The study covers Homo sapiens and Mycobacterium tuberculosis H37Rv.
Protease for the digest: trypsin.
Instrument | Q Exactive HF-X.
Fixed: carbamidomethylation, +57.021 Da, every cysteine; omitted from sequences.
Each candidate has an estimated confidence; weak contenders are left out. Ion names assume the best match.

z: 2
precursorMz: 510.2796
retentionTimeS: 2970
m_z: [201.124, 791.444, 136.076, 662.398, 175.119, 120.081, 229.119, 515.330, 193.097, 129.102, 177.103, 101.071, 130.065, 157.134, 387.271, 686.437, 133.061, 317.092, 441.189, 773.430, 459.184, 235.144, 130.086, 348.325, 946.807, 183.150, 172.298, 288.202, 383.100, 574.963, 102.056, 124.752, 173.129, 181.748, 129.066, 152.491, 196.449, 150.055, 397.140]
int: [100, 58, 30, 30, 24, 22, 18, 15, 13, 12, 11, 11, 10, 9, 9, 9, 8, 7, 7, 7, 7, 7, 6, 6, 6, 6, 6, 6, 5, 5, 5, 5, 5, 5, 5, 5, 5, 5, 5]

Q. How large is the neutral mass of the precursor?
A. 1018.545 Da, found by subtracting 1.00728 from the m/z and multiplying the difference by 2.

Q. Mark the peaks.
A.
| m/z | ion |
|---|---|
| 101.071 | immonium Q |
| 102.056 | immonium E |
| 120.081 | immonium F |
| 175.119 | y1 |
| 201.124 | a2 |
| 229.119 | b2 |
| 288.202 | y2 |
| 387.271 | y3 |
| 515.330 | y4 |
| 662.398 | y5 |
| 773.430 | y6-H2O |
| 791.444 | y6 |

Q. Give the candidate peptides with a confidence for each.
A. DIEFQVIR
ID confidence: confident

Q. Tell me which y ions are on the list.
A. y1, y2, y3, y4, y5 and y6.

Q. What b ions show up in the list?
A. b2.

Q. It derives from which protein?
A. Probable acyl-CoA thioesterase II TesB1 (tesB1, O06135, Mycobacterium tuberculosis), residues 79 to 86.